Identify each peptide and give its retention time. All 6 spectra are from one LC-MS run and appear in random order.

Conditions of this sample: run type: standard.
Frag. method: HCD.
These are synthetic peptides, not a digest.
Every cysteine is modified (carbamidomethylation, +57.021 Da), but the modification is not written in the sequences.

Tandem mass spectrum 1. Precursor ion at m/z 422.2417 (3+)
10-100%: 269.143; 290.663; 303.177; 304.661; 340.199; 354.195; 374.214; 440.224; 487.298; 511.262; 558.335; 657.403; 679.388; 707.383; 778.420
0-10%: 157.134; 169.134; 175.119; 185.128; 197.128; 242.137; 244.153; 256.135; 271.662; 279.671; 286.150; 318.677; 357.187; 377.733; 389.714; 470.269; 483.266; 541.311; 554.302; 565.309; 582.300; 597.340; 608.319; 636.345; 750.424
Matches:
#1 APRDAPVALAQR (confidence 99%)
Ion assignments:
| m/z | ion |
|---|---|
| 175.119 | y1 |
| 303.177 | y2 |
| 374.214 | y3 |
| 487.298 | y4 |
| 244.153 | y4++ |
| 558.335 | y5 |
| 279.671 | y5++ |
| 657.403 | y6 |
| 377.733 | y7++ |
| 597.340 | y11++ |
| 440.224 | b4 |
| 511.262 | b5 |
| 256.135 | b5++ |
| 608.319 | b6 |
| 304.661 | b6++ |
| 707.383 | b7 |
| 354.195 | b7++ |
| 778.420 | b8 |
| 389.714 | b8++ |
| 286.150 | y2-NH3 |
| 357.187 | y3-NH3 |
| 470.269 | y4-NH3 |
| 541.311 | y5-NH3 |
| 483.266 | a5 |
| 679.388 | a7 |
| 750.424 | a8 |
| 157.134 | int AL-CO |
| 169.134 | int PV-CO |
| 185.128 | int AL |
| 197.128 | int PV |
| 636.345 | int PRDAPV |
Eluted at 21.6 min

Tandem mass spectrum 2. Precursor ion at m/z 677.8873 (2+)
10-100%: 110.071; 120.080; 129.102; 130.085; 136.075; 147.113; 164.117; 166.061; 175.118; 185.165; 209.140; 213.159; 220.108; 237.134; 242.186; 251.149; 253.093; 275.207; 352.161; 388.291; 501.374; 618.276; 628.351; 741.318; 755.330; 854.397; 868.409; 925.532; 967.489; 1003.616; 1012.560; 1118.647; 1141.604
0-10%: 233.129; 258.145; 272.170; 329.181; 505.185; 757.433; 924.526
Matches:
#1 VHDSSSQILLKK (confidence 99%)
Ion assignments:
| m/z | ion |
|---|---|
| 147.113 | y1 |
| 275.207 | y2 |
| 388.291 | y3 |
| 501.374 | y4 |
| 1003.616 | y9 |
| 1118.647 | y10 |
| 628.351 | y11++ |
| 237.134 | b2 |
| 352.161 | b3 |
| 741.318 | b7 |
| 854.397 | b8 |
| 967.489 | b9 |
| 129.102 | y1-H2O |
| 130.085 | y1-NH3 |
| 209.140 | a2 |
| 242.186 | int LK |
| 253.093 | int HD |
| 329.181 | int SQI |
| 110.071 | immonium H |
Eluted at 19.3 min

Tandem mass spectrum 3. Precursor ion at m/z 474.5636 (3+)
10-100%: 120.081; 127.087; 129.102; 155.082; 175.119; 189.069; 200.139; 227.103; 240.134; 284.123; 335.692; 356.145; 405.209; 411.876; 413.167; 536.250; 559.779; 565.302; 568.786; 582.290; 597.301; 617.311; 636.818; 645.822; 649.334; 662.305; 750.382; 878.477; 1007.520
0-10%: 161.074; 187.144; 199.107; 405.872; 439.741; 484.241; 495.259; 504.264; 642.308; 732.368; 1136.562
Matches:
#1 MGPEEKTIMTER (confidence 99%)
Ion assignments:
| m/z | ion |
|---|---|
| 175.119 | y1 |
| 405.209 | y3 |
| 536.250 | y4 |
| 649.334 | y5 |
| 750.382 | y6 |
| 878.477 | y7 |
| 439.741 | y7++ |
| 1007.520 | y8 |
| 504.264 | y8++ |
| 1136.562 | y9 |
| 568.786 | y9++ |
| 617.311 | y10++ |
| 411.876 | y10+++ |
| 645.822 | y11++ |
| 189.069 | b2 |
| 732.368 | y6-H2O |
| 495.259 | y8-H2O++ |
| 559.779 | y9-H2O++ |
| 636.818 | y11-H2O++ |
| 161.074 | a2 |
| 127.087 | int GP-CO |
| 155.082 | int GP |
| 199.107 | int PE-CO |
| 227.103 | int PE |
| 284.123 | int GPE |
| 356.145 | int PEE |
| 413.167 | int GPEE |
| 484.241 | int PEEK |
Eluted at 24.0 min

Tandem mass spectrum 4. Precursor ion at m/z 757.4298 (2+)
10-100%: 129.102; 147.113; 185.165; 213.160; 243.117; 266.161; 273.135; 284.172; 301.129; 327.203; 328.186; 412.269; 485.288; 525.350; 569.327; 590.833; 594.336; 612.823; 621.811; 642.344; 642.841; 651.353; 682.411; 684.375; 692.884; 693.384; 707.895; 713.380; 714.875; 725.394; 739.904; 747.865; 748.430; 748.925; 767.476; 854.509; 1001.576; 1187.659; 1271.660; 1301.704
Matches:
#1 VLNWFSELIKHK (confidence 99%)
Ion assignments:
| m/z | ion |
|---|---|
| 147.113 | y1 |
| 284.172 | y2 |
| 412.269 | y3 |
| 525.350 | y4 |
| 767.476 | y6 |
| 854.509 | y7 |
| 1001.576 | y8 |
| 1187.659 | y9 |
| 594.336 | y9++ |
| 1301.704 | y10 |
| 651.353 | y10++ |
| 707.895 | y11++ |
| 213.160 | b2 |
| 327.203 | b3 |
| 684.375 | b11++ |
| 129.102 | y1-H2O |
| 266.161 | y2-H2O |
| 642.841 | y10-NH3++ |
| 642.344 | b5-H2O |
| 185.165 | a2 |
| 748.430 | precursor-H2O++ |
| 273.135 | int NW-CO |
| 301.129 | int NW |
| 748.925 | precursor-H2O++ iso1 |
Eluted at 47.0 min

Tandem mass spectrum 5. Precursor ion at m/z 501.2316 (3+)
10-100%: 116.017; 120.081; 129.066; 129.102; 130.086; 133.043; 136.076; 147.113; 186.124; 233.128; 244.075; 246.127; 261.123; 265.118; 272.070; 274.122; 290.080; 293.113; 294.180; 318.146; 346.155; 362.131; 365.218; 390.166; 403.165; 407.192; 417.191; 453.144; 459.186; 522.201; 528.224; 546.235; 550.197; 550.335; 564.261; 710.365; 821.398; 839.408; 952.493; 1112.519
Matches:
#1 PYECIECGKAFK (confidence 99%)
Ion assignments:
| m/z | ion |
|---|---|
| 147.113 | y1 |
| 294.180 | y2 |
| 365.218 | y3 |
| 550.335 | y5 |
| 710.365 | y6 |
| 839.408 | y7 |
| 952.493 | y8 |
| 1112.519 | y9 |
| 261.123 | b2 |
| 390.166 | b3 |
| 550.197 | b4 |
| 129.102 | y1-H2O |
| 130.086 | y1-NH3 |
| 821.398 | y7-H2O |
| 233.128 | a2 |
| 522.201 | a4 |
| 186.124 | int GK |
| 246.127 | int CI-CO |
| 265.118 | int YE-CO |
| 272.070 | int EC-H2O |
| 274.122 | int CI |
| 290.080 | int EC |
| 293.113 | int YE |
| 346.155 | int CGK |
| 403.165 | int ECI |
| 417.191 | int CGKA |
| 453.144 | int YEC |
| 120.081 | immonium F |
| 133.043 | immonium C(cam) |
| 136.076 | immonium Y |
Eluted at 25.2 min

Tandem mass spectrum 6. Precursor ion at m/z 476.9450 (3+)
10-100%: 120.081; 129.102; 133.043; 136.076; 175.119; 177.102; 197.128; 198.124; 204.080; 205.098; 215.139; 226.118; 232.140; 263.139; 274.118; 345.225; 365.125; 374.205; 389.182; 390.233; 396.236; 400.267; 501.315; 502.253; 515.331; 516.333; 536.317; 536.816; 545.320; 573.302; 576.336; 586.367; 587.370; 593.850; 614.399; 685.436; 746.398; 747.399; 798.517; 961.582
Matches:
#1 ELPQYLALTPRK (confidence 99%)
Ion assignments:
| m/z | ion |
|---|---|
| 400.267 | y3 |
| 501.315 | y4 |
| 614.399 | y5 |
| 685.436 | y6 |
| 798.517 | y7 |
| 961.582 | y8 |
| 545.320 | y9++ |
| 593.850 | y10++ |
| 396.236 | y10+++ |
| 129.102 | y1-H2O |
| 536.317 | y9-H2O++ |
| 536.816 | y9-NH3++ |
| 215.139 | a2 |
| 389.182 | int PQY |
| 573.302 | int PQYLA |
| 136.076 | immonium Y |
Eluted at 36.7 min